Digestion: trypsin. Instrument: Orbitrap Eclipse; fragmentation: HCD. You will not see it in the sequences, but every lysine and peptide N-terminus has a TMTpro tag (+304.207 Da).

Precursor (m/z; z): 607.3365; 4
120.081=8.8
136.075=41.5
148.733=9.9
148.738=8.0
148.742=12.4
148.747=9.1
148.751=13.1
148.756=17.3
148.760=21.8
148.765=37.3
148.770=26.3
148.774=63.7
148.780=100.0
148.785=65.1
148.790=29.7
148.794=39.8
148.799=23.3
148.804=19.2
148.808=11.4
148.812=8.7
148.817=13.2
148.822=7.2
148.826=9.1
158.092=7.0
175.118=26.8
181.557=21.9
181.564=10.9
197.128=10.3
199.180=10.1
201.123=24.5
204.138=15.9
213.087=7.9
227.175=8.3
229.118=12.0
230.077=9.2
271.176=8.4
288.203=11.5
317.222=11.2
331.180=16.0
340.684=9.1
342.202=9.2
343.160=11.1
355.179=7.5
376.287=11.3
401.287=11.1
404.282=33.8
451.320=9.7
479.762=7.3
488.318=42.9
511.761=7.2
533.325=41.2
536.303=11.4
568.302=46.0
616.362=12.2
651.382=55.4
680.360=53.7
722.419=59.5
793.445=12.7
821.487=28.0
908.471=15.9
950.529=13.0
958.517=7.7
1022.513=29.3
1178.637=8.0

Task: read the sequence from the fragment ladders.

The uncharged mass of the precursor at m/z 607.3365 (4+) is 2425.317 Da.

From a start of water plus a proton (19.018), the y ions read from the C-terminal end:
y1 175.118: +156.100 = R
y2 288.203: +113.085 = L/I
y3 401.287: +113.084 = L/I
y4 488.318: +87.031 = S
y5 651.382: +163.064 = Y
y6 722.419: +71.037 = A
y7 821.487: +99.068 = V
y8 950.529: +129.042 = E
y10 1178.637: +228.108 = a gap that could be D + L/I, or E + V, or M + P
From: last y ion; to: whole peptide (MH+); difference: 1247.69 = a gap (residues unknown)

With a proton (1.007) as the starting point, the b ladder from the N-terminus reads:
b1 404.282: +403.275 = V with the terminal +304.21
b2 533.325: +129.043 = E
b3 680.360: +147.035 = M(+15.99)
b4 793.445: +113.085 = L/I
b5 908.471: +115.026 = D
b6 1022.513: +114.042 = N

Joining the ladders at b 1022.513 and y 1178.637: 226.18 = maybe L/I + L/I

Partial sequence: VEM[Oxidation]LDN(226.18 Da)(228.108 Da)EVAYSLLR. L = Leu or Ile.

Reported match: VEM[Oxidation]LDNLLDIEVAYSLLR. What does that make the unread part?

LL accounts for the 226.18 gap (calc. 226.168).
DI accounts for the 228.108 gap (calc. 228.111).
Total: 2425.310 Da calculated, 2425.317 Da from the precursor.

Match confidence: 99%
Matched peaks: 136.075 [immonium Y], 158.092 [y(1)-NH3], 175.118 [y(1)], 271.176 [y(2)-NH3], 288.203 [y(2)], 342.202 [internal LLD], 343.160 [internal LDN], 376.287 [a(1)], 401.287 [y(3)], 404.282 [b(1)], 488.318 [y(4)], 533.325 [b(2)], 616.362 [b(3)-CH4SO], 651.382 [y(5)], 680.360 [b(3)], 722.419 [y(6)], 793.445 [b(4)], 821.487 [y(7)], 908.471 [b(5)], 950.529 [y(8)], 958.517 [b(6)-CH4SO], 1022.513 [b(6)], 1178.637 [y(10)]